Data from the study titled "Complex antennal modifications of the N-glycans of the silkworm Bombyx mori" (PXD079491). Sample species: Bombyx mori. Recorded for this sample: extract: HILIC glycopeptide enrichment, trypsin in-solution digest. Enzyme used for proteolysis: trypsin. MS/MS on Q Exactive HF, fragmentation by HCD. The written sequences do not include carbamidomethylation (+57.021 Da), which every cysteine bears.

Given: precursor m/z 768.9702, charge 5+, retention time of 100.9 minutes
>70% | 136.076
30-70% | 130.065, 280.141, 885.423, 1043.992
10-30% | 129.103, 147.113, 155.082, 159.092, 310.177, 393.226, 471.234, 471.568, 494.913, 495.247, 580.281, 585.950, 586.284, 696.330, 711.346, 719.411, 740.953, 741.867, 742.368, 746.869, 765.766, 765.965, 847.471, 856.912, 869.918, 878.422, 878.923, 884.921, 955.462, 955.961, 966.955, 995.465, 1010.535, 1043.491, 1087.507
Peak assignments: 147.113 -> y1; 310.177 -> y2; 719.411 -> y7; 847.471 -> y9; 1010.535 -> y10; 884.921 -> y18^2; 1043.491 -> y21^2; 280.141 -> b3; 393.226 -> b4; 471.234 -> b15^3; 741.867 -> b16^2; 494.913 -> b16^3; 878.422 -> b18^2; 585.950 -> b18^3; 955.462 -> b20^2; 129.103 -> y1-H2O; 155.082 -> PG internal; 136.076 -> immonium Y; 159.092 -> immonium W; 471.568 -> b15^3 M+1; 495.247 -> b16^3 M+1; 586.284 -> b18^3 M+1; 742.368 -> b16^2 M+1; 878.923 -> b18^2 M+1; 885.423 -> y18^2 M+1; 955.961 -> b20^2 M+1; 1043.992 -> y21^2 M+1
First choice: AAHLAAHAQASTSHGAWSPGYGGYASDAHYGAPAAGLYK
Reliability: fairly confident, 90%
Mods: none | Mass error: +8.2 ppm | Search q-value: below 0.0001 | Protein: Putative cuticle protein (BmorCPH30, C0H6I7) | Stretches of unproven order: A1-H3, A5-G15, W17-S18, P19-G20, G22-H29, G31-A32, P33-L37